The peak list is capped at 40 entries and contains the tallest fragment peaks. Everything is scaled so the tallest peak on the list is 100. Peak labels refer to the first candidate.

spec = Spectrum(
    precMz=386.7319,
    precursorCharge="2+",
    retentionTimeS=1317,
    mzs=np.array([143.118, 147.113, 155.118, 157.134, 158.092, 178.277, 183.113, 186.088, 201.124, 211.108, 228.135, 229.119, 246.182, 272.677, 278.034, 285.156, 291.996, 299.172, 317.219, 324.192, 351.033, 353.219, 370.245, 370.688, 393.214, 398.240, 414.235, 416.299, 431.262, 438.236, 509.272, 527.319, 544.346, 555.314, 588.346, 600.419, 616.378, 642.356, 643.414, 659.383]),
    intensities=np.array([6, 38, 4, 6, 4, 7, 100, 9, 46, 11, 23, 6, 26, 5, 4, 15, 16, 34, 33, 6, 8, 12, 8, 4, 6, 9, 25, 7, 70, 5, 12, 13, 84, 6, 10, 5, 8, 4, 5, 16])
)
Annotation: 147.113 y1 +K, 246.182 y2 +V, 317.219 y3 +A, 431.262 y4 +N, 544.346 y5 +L, 272.677 y5^2, 643.414 y6 +V, 229.119 b2 +EV, 414.235 y4-NH3, 527.319 y5-NH3, 211.108 b2-H2O, 324.192 b3-H2O, 438.236 b4-H2O, 509.272 b5-H2O, 201.124 a2, 158.092 int. NA-CO, 186.088 int. NA, 228.135 int. LN, 285.156 int. NAV, 299.172 int. LNA, 398.240 int. VLNA
Possible sequences:
1. EVLNAVK (prob. 99%)
Formula: C34H61N9O11
Monoisotopic mass: 771.4491 Da
Error: +0.2 ppm
Cleavages seen: 6 of 6

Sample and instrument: Species listed for the study: Homo sapiens and Mus musculus. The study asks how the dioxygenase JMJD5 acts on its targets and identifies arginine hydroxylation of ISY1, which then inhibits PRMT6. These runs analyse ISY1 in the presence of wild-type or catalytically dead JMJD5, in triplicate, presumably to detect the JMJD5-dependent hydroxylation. Sample details: genotype: JMJD5 wild type. Protease for the digest: trypsin. Acquisition details: instrument Orbitrap Fusion Lumos, fragmentation HCD.